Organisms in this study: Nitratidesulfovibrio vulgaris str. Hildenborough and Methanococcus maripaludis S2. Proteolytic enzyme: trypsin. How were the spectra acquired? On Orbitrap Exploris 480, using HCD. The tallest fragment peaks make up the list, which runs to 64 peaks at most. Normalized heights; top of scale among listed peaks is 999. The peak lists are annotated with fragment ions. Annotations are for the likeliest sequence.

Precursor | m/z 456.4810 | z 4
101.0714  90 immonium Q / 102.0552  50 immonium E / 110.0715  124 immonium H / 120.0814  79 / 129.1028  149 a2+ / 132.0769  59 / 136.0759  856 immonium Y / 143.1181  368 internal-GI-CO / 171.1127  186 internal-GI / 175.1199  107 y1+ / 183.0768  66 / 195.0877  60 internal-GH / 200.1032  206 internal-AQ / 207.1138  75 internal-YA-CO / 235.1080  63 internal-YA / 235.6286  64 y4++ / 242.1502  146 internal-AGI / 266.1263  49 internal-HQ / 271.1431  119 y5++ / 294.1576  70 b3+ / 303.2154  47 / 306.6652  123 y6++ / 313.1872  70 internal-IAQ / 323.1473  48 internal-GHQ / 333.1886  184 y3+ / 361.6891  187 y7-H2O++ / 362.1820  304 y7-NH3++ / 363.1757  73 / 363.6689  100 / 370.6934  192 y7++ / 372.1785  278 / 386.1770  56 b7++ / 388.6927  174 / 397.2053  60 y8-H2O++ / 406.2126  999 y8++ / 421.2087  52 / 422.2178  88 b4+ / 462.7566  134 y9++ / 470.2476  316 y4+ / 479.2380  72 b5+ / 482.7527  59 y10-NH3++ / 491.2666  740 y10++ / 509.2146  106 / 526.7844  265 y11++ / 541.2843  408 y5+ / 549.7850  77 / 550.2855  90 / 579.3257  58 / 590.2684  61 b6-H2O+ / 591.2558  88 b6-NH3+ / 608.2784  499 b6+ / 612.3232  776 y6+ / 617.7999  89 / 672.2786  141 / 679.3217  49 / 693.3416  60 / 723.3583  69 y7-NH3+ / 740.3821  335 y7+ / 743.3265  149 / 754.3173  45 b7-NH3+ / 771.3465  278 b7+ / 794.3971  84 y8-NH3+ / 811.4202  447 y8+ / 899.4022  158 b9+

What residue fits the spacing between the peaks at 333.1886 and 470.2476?
The interval measures 137.0590 and matches histidine (H), residue mass 137.0589.

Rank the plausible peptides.
VGHQGEYAGIAQAAHSAR
Est. probability: 99%

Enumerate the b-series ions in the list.
b3, b4, b5, b6, b7 and b9.